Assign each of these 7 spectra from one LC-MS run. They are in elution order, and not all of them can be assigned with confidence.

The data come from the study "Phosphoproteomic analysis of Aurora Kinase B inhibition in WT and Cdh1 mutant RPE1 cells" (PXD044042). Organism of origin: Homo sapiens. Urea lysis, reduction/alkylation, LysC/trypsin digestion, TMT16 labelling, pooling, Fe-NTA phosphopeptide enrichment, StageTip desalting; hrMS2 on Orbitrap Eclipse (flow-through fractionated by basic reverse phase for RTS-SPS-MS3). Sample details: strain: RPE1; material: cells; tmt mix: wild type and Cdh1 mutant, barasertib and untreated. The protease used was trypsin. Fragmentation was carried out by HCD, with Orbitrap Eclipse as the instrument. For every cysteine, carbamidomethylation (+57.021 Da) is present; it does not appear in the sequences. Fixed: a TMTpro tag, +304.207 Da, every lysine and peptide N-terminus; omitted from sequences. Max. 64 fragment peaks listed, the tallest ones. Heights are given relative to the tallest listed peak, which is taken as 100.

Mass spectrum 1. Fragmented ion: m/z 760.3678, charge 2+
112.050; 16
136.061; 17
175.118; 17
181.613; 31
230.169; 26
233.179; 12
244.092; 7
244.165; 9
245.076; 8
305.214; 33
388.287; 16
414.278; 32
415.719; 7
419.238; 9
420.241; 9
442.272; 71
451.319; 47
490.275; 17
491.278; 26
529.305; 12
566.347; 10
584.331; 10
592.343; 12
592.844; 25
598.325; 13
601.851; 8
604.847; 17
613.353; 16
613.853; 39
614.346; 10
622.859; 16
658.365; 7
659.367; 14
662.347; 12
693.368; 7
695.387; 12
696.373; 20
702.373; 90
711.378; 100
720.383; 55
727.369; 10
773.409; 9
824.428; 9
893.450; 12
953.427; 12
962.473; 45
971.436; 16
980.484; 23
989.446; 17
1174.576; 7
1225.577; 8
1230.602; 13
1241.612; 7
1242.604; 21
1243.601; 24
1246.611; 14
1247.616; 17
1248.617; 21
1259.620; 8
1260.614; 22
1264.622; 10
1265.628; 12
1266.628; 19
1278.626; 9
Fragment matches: [(711.378, "precursor-H3PO4++"), (442.272, "b1"), (451.319, "y1"), (305.214, "cleaved tag"), (414.278, "a1"), (980.484, "y6-H3PO4"), (971.436, "b6-H3PO4"), (598.325, "b3-H3PO4"), (529.305, "b2"), (695.387, "y3"), (893.450, "y5-H3PO4"), (566.347, "y2"), (727.369, "b4-H3PO4"), (824.428, "y4")]
Interpretation: HSS[Phospho]EEDK, 99%
PTMs: phosphorylation on S3; Source protein: Serine/threonine-protein kinase PRP4 homolog (PRP4K, Q13523)

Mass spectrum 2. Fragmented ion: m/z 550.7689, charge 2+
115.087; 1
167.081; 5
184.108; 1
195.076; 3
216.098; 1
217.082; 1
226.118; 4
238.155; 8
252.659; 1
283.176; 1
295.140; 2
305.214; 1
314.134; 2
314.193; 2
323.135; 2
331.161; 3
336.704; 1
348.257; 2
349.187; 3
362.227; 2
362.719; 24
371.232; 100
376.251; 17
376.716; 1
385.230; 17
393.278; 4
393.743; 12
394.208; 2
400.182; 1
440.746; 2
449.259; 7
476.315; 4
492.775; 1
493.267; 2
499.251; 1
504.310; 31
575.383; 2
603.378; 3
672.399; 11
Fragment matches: [(504.310, "b2"), (376.251, "b1"), (672.399, "b4-H3PO4"), (476.315, "a2"), (603.378, "b3"), (331.161, "y3"), (348.257, "a1"), (575.383, "a3"), (314.134, "y3-NH3"), (216.098, "y2-H2O"), (305.214, "cleaved tag"), (400.182, "y4-H3PO4"), (217.082, "y2-NH3"), (499.251, "y5-H3PO4")]
Interpretation: AQVS[Phospho]PQS, 98%
PTMs: phosphorylation on S4; Source protein: Serine/arginine repetitive matrix protein 1 (SRRM1, Q8IYB3)

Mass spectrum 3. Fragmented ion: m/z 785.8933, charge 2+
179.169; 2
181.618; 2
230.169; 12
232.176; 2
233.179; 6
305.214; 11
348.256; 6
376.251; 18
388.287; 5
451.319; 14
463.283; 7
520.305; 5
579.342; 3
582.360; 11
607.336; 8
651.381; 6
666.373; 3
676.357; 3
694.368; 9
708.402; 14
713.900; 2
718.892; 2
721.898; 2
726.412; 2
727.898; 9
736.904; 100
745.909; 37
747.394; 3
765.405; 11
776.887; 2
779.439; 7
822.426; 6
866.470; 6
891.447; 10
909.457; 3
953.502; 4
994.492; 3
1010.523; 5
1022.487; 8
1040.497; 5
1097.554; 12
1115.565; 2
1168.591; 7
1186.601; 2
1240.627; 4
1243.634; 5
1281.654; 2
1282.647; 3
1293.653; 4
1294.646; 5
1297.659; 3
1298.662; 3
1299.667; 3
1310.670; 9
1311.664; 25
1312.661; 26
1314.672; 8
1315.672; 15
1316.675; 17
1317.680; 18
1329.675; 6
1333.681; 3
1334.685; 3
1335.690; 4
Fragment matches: [(736.904, "precursor-H3PO4++"), (376.251, "b1"), (708.402, "y4-H3PO4"), (451.319, "y1"), (1097.554, "y9-H3PO4"), (582.360, "y2"), (765.405, "b6"), (305.214, "cleaved tag"), (891.447, "b8-H3PO4"), (694.368, "b5"), (607.336, "b4"), (1022.487, "b9-H3PO4"), (463.283, "b2"), (779.439, "y5-H3PO4"), (822.426, "b7"), (866.470, "y6-H3PO4"), (348.256, "a1"), (651.381, "y3-H3PO4"), (1010.523, "y8-H3PO4"), (520.305, "b3"), (953.502, "y7-H3PO4"), (676.357, "b5-H2O"), (747.394, "b6-H2O"), (666.373, "a5"), (579.342, "a4"), (776.887, "precursor-H2O++")]
Interpretation: ASGSSAGS[Phospho]MK, 99%
PTMs: phosphorylation on S8; Source protein: FERM domain-containing protein 6 (FRMD6, Q96NE9)

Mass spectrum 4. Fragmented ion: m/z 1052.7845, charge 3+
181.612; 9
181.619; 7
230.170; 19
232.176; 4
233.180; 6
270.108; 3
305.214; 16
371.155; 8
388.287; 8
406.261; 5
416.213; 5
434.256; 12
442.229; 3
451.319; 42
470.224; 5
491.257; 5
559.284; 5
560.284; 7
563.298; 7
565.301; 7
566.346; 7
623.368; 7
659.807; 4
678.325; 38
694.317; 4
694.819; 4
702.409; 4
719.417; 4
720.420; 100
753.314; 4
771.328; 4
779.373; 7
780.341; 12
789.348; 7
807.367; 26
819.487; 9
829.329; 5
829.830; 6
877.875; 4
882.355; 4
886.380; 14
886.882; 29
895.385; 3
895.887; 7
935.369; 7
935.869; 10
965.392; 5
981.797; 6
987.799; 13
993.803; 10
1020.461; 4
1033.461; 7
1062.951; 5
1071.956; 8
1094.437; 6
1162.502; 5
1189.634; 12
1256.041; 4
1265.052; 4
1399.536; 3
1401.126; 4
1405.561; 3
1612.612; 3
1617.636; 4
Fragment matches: [(720.420, "y4"), (451.319, "y1"), (678.325, "b3"), (807.367, "b4"), (305.214, "cleaved tag"), (1189.634, "y9"), (434.256, "b1"), (780.341, "b11-H3PO4++"), (935.869, "b13-H3PO4++ isotope"), (819.487, "y5"), (371.155, "int PGSE"), (563.298, "b2"), (1033.461, "b6"), (566.346, "y2"), (623.368, "y3"), (935.369, "b13-H3PO4++"), (779.373, "a4"), (829.830, "b11++ isotope"), (470.224, "int PGSEV"), (829.329, "b11++"), (1162.502, "b7"), (406.261, "a1"), (702.409, "y4-H2O"), (659.807, "b8++"), (694.819, "b9-H3PO4++ isotope"), (694.317, "b9-H3PO4++"), (270.108, "int PGD")]
Interpretation: EEDEPEERS[Phospho]GDET[Phospho]PGSEVPGDK, 98%
PTMs: phosphorylation on S9 and phosphorylation on T13; Source protein: Heterogeneous nuclear ribonucleoprotein U-like protein 2 (HNRNPUL2, Q1KMD3)

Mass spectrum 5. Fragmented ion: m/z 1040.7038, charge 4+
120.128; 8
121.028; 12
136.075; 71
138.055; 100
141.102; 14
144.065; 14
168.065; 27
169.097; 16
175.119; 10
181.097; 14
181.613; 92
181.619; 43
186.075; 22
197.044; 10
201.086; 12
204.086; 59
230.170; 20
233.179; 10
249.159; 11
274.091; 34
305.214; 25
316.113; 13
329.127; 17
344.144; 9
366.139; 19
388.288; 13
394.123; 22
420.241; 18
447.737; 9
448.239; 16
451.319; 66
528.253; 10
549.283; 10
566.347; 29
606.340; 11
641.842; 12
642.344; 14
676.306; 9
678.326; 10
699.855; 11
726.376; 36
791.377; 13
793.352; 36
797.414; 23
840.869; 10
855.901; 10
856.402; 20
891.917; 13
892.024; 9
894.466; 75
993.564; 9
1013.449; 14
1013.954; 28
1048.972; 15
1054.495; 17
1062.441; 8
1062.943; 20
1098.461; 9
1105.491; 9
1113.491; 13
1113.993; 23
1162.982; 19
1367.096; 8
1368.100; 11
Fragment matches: [(894.466, "y5"), (136.075, "Y immonium"), (451.319, "y1"), (726.376, "y3"), (793.352, "b4"), (566.347, "y2"), (1013.954, "b13-H3PO4++ isotope"), (305.214, "cleaved tag"), (797.414, "y4"), (1113.993, "b15-H3PO4++ isotope"), (394.123, "int YDD"), (1062.943, "b13++ isotope"), (420.241, "b1"), (329.127, "int CPA"), (1054.495, "y6"), (1048.972, "b14-H3PO4++"), (1013.449, "b13-H3PO4++"), (642.344, "b6++ isotope"), (791.377, "b9-H3PO4++"), (316.113, "int DEA"), (1113.491, "b15-H3PO4++"), (641.842, "b6++"), (549.283, "b2"), (855.901, "b10-H3PO4++"), (678.326, "b3"), (344.144, "int DDL"), (447.737, "y5++"), (1062.441, "b13++")]
Interpretation: DEEDGKDS[Phospho]DEAEDAELYDDLYCPACDK, 99%
PTMs: phosphorylation on S8; Source protein: DnaJ homolog subfamily C member 21 (DNAJC21, Q5F1R6)

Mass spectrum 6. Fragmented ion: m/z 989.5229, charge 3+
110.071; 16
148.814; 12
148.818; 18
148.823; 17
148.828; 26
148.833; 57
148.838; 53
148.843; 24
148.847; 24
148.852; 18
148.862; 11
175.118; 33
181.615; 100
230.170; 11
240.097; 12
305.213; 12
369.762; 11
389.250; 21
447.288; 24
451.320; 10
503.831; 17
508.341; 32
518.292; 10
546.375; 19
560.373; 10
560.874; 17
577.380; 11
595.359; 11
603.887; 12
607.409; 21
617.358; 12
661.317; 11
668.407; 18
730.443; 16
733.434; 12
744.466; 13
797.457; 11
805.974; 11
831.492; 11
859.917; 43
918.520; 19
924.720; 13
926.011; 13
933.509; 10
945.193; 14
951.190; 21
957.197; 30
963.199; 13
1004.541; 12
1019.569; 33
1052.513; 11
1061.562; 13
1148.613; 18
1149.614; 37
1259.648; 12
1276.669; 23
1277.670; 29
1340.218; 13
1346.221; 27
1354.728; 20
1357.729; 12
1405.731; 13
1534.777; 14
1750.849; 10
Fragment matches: [(175.118, "y1"), (1019.569, "y9"), (1277.670, "y11 isotope"), (447.288, "b3-H3PO4++"), (1276.669, "y11"), (389.250, "y3"), (918.520, "y8"), (1148.613, "y10"), (668.407, "b7-H3PO4++"), (503.831, "b4-H3PO4++"), (730.443, "y6"), (603.887, "b6-H3PO4++"), (305.213, "cleaved tag"), (1259.648, "y11-NH3"), (617.358, "y5"), (831.492, "y7"), (518.292, "y4"), (560.373, "b5-H3PO4++")]
Interpretation: KSS[Phospho]LLSEEQQETSTLVETIR, 65%; alternatively KS[Phospho]SLLSEEQQETSTLVETIR, 30%
The doubt is over which residue is modified.
Source protein: DENN domain-containing protein 4C (DENND4C, Q5VZ89)

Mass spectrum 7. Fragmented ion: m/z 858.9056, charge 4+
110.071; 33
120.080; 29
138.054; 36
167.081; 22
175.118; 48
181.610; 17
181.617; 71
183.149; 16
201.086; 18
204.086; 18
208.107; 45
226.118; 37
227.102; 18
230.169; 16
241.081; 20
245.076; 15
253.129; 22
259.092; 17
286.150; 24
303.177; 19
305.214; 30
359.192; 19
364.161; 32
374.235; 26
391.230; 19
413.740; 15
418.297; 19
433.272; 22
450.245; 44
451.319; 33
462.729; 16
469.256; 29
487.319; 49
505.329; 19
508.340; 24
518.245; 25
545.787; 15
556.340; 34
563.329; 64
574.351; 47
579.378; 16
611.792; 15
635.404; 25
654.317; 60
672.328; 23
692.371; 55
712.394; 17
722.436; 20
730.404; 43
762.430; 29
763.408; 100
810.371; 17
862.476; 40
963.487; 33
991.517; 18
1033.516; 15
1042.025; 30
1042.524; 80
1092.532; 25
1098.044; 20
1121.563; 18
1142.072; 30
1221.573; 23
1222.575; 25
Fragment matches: [(763.408, "y6"), (563.329, "y4"), (654.317, "b3-H2O"), (692.371, "y5"), (487.319, "b2-H3PO4"), (175.118, "y1"), (574.351, "b3-H3PO4"), (450.245, "y3"), (862.476, "y7"), (1042.025, "y18++"), (305.214, "cleaved tag"), (120.080, "F immonium"), (286.150, "y2-NH3"), (672.328, "b3"), (303.177, "y2"), (991.517, "y8"), (1033.516, "y18-NH3++")]
Interpretation: S[Phospho]LSSS[Phospho]PQAQPPRPAELSDEEVAELFQR, 55%; alternatively SLS[Phospho]SS[Phospho]PQAQPPRPAELSDEEVAELFQR, 20%; alternatively S[Phospho]LSS[Phospho]SPQAQPPRPAELSDEEVAELFQR, 5%; alternatively SLS[Phospho]S[Phospho]SPQAQPPRPAELSDEEVAELFQR, 5%
The doubt is over which residue is modified.
Source protein: GRIP1-associated protein 1 (GRIPAP1, Q4V328)